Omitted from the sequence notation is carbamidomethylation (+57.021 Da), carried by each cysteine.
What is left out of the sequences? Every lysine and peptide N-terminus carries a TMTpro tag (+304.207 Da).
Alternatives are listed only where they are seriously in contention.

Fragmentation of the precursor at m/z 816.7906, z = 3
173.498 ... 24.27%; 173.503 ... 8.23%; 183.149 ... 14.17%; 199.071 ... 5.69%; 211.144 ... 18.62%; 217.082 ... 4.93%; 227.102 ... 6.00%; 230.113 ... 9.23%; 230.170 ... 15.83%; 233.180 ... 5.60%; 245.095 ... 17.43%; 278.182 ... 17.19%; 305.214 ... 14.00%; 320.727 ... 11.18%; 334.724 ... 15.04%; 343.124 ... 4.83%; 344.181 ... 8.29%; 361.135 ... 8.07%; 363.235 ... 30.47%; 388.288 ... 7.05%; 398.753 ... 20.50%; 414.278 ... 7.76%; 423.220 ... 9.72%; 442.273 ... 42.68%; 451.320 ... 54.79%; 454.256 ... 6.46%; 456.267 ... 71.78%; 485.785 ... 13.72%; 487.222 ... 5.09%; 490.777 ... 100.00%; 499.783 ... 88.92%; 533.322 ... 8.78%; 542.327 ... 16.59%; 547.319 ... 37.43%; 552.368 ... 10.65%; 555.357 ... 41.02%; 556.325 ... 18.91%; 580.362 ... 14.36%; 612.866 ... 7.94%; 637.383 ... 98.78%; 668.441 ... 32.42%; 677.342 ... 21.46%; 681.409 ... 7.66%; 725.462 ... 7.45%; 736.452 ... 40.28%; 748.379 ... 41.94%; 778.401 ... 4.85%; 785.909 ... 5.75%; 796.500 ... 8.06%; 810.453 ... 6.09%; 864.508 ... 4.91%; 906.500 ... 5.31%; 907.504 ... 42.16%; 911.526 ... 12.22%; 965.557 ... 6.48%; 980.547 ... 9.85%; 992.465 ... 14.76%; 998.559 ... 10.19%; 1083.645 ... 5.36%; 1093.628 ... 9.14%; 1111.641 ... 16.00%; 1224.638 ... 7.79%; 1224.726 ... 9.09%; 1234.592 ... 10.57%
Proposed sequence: HLIGADSLIGSDTQVGEK
Confidence: 99%
PTMs: only the fixed ones | Chemical formula: C94[13C]14H180N24[15N]4O35 | Calculated mass: 2447.3517 Da | Precursor error: -0.7 ppm | Source protein: Translation initiation factor eIF2B subunit gamma (Eif2b3, P70541) | Protein's organism: Rattus norvegicus | Precursor neutral mass: 2447.350 Da
Fragment assignments: 199.071 is DT-H2O internal, 217.082 is DT internal, 230.113 is TQ internal, 278.182 is b2++, 305.214 is tag ion, 334.724 is b3++, 361.135 is GSDT internal, 363.235 is b4++, 398.753 is b5++, 414.278 is a1+, 442.273 is b1+, 451.320 is y1+, 456.267 is b6++, 490.777 is b7-H2O++, 499.783 is b7++, 547.319 is b8-H2O++, 555.357 is b2+, 556.325 is b8++, 580.362 is y2+, 612.866 is b9++, 637.383 is y3+, 668.441 is b3+, 725.462 is b4+, 736.452 is y4+, 796.500 is b5+, 864.508 is y5+, 906.500 is b15++, 911.526 is b6+, 965.557 is y6+, 980.547 is b7-H2O+, 998.559 is b7+, 1083.645 is a8+, 1093.628 is b8-H2O+, 1111.641 is b8+, 1224.638 is y9+, 1224.726 is b9+

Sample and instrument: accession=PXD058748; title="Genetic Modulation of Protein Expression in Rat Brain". Species of origin: Rattus norvegicus. Recorded for this sample: material: whole brain. Protease: trypsin. Acquired on Orbitrap Fusion with HCD.